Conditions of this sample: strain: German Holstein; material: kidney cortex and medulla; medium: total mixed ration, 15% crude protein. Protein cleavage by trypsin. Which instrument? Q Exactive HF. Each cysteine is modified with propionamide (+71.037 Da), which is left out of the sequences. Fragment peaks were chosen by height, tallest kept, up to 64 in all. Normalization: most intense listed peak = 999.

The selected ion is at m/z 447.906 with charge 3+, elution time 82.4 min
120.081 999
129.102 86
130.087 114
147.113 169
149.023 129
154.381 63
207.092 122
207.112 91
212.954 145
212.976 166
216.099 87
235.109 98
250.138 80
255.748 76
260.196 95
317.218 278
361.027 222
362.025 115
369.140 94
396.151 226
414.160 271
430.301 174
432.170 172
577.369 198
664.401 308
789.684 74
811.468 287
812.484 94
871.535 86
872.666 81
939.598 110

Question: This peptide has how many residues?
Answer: A total of 12 residues.

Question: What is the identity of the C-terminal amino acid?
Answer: K, lysine.

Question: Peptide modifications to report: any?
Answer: No.

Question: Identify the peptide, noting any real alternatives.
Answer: ESNTVFSFLGLK
Confidence in the match: very strong

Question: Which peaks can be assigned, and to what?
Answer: 147.113 [y1], 260.196 [y2], 317.218 [y3], 430.301 [y4], 577.369 [y5], 664.401 [y6], 811.468 [y7], 432.170 [b4], 129.102 [y1-H2O], 130.087 [y1-NH3], 414.160 [b4-H2O], 207.112 [FS-CO internal], 216.099 [NT internal], 235.109 [FS internal], 120.081 [Imm-F]

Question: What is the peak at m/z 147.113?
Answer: Peak m/z 147.113 -> y1: the last residue (K), charge 1+.

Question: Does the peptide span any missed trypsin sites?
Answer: There are none.

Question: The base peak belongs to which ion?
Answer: m/z 120.081 is due to Imm-F, that is, the immonium ion of phenylalanine.

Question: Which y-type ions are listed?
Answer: y1, y2, y3, y4, y5, y6 and y7.